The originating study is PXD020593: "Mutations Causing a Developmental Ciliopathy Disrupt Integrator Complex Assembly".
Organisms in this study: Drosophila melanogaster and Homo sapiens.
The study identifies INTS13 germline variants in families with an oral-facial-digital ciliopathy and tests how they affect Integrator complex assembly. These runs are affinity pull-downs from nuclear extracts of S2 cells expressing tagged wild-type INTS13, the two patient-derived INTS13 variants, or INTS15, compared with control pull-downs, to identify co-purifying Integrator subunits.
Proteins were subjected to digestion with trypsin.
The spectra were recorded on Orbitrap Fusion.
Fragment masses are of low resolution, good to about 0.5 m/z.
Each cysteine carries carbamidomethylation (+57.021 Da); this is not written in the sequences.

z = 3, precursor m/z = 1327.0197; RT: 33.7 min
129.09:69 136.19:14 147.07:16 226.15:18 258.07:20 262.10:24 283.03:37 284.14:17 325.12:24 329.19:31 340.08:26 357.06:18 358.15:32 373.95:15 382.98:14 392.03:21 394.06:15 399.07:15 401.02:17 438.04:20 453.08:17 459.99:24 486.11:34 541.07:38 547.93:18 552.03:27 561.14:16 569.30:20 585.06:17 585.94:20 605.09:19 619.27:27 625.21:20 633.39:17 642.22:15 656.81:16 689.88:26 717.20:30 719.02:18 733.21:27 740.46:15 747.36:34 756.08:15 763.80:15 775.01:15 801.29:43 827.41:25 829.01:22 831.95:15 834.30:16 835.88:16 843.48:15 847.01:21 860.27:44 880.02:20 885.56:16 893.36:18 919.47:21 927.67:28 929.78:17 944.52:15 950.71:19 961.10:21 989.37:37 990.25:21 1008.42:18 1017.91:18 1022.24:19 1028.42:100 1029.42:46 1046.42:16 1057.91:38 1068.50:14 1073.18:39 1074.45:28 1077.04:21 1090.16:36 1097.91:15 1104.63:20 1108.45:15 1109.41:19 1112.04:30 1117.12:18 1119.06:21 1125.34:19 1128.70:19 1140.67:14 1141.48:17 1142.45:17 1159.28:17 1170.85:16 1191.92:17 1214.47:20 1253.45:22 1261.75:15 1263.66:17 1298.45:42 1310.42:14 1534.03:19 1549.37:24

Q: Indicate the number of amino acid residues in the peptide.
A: Peptide length = 36 residues.

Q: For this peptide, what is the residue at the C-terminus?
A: Lysine, i.e. K.

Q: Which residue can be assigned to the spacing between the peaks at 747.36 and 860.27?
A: Delta = 112.91; match: leucine or isoleucine (L/I) (residue mass 113.08).

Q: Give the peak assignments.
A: 147.07: y1 | 329.19: a3 | 357.06: b3 | 486.11: b4 | 717.20: y7 | 747.36: b6 | 827.41: y16^2 or y24-18^3 | 860.27: b7 | 989.37: b8 | 990.25: b8 M+1 | 1028.42: y10 | 1029.42: y10 M+1 | 1057.91: b18^2 | 1097.91: b19-18^2 | 1112.04: b30^3 | 1128.70: y21^2 | 1141.48: y11 | 1214.47: y23^2 | 1253.45: b10 | 1298.45: y25^2

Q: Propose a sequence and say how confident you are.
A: IKDEFNLETYMPANGETCVISTPVKIPVDASVSLLK [0.99]